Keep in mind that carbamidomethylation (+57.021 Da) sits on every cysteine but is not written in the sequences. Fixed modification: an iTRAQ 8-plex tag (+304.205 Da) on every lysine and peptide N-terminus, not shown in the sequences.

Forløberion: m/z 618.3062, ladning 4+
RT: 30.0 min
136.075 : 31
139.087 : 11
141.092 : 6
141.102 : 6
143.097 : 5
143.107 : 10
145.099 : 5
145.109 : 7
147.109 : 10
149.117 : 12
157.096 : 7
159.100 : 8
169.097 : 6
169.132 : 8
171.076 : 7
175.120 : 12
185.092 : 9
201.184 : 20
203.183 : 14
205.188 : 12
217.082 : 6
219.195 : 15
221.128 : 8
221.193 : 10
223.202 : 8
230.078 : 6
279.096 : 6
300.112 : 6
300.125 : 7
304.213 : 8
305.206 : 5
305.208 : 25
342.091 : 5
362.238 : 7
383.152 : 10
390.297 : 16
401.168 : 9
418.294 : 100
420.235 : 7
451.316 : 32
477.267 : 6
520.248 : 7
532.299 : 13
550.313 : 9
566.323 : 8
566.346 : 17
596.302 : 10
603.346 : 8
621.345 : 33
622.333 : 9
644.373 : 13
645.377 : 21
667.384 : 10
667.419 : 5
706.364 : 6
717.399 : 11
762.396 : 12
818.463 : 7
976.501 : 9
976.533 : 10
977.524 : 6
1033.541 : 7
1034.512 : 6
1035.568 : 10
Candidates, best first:
- IPSDTFYDNEDTTTDK - highly likely
Modified residues: only the fixed ones; Cleavages seen: 6 of 15; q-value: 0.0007; From protein: Dystroglycan 1 (DAG1, A0ABI7ZVM0); Organism: Felis catus; Order not shown by the fragments: P2-D4, F6-T13
Ions assigned:
418.294,b1
451.316,y1
136.075,imm Y
305.208,intact tag
566.346,y2
390.297,a1
717.399,b4
667.384,y3
818.463,b5

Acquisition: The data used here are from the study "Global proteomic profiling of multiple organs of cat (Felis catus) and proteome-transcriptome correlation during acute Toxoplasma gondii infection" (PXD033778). The sample comes from Felis catus. Cats were orally infected with Toxoplasma gondii PRU cysts or given PBS, and six organs were harvested on day 7 post-infection. iTRAQ 8-plex proteomics compared infected and control cats in each organ. Sample details: time: 7 days post-infection. Digest: trypsin. Acquisition instrument: TripleTOF 5600.